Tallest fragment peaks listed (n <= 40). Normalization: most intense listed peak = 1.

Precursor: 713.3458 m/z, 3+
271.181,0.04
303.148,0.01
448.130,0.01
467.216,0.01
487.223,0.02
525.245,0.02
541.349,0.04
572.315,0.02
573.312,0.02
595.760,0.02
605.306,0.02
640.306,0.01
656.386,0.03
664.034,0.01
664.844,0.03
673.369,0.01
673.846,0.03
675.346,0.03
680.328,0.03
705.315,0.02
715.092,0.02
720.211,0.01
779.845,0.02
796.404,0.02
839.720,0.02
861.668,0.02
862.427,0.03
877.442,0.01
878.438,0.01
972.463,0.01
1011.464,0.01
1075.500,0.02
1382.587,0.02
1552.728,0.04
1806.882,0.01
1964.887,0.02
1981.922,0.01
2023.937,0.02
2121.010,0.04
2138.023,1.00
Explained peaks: 271.18 (y4++), 541.35 (y4), 656.39 (y5), 680.33 (y17+++), 1011.46 (y17-NH3++), 1964.89 (y16-NH3), 1981.92 (y16), 2138.02 (prec)
Proposed peptide: VGC[Carbamidomethyl]VDTRSGNC[Carbamidomethyl]YLDIRPR, probability 60% or something unlisted, probability 40%
Observed mass: 2137.016 Da

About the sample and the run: The sample was taken from Mus musculus. The sample: material: sperm from caudal epididymis; time: 8 weeks old; multiplexed genotypes: Tmem232 knockout and wild type. The proteins had been digested by trypsin. For these measurements the instrument was timsTOF Pro. Where isotope peaks gave a fragment's charge, it was converted to its singly charged m/z.